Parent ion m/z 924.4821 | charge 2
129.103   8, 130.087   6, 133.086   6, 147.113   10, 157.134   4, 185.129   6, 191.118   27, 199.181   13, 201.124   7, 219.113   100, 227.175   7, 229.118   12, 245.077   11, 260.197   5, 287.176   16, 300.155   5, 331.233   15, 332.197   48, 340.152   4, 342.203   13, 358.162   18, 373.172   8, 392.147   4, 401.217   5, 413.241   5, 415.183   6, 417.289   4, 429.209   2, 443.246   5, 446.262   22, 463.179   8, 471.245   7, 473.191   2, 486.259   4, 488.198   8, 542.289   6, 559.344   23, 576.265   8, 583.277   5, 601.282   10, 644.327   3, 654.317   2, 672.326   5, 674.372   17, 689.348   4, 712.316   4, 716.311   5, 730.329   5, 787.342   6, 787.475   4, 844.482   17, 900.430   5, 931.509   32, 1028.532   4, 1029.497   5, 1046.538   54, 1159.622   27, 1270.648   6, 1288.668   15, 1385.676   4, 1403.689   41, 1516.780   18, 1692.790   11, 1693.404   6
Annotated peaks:
  147.113 y1+ +K
  260.197 y2+ +L
  331.233 y3+ +A
  446.262 y4+ +D
  559.344 y5+ +I
  674.372 y6+ +D
  844.482 y8+ +GL
  931.509 y9+ +S
  1046.538 y10+ +D
  1159.622 y11+ +I
  1288.668 y12+ +E
  1403.689 y13+ +D
  1516.780 y14+ +L
  219.113 b2+ +FA
  332.197 b3+ +L
  689.348 b6+ +LDE
  129.103 y1-H2O+
  130.087 y1-NH3+
  1028.532 y10-H2O+
  1270.648 y12-H2O+
  1385.676 y13-H2O+
  191.118 a2+
  157.134 int. AL-CO
  185.129 int. AL
  199.181 int. LL-CO
  201.124 int. LD-CO
  227.175 int. LL
  229.118 int. LD
  245.077 int. DE
  300.155 int. IDA
  340.152 int. LDE-H2O
  342.203 int. LLD
  358.162 int. LDE
  373.172 int. IDSG
  413.241 int. ALLD
  415.183 int. DIDA
  471.245 int. LLDE
  473.191 int. DEID
Best match: FALLDEIDSGLDIDALK, 0.99
Modifications: none
Chemical formula: C83H134N18O29
Monoisotopic mass: 1846.9564 Da
Precursor mass error: -3.7 ppm
Explained intensity: 81%
Bond coverage: 14 of 16
Observed mass: 1846.950 Da

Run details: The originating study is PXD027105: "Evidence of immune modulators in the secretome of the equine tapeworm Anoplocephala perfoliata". The sample: organism: Anoplocephala perfoliata; material: excretory-secretory products (culture supernatant of adult worms); medium: supplemented DMEM; time: 5 h in vitro maintenance. For digestion, trypsin was used. The mass spectrometer used for acquisition was Q Exactive HF.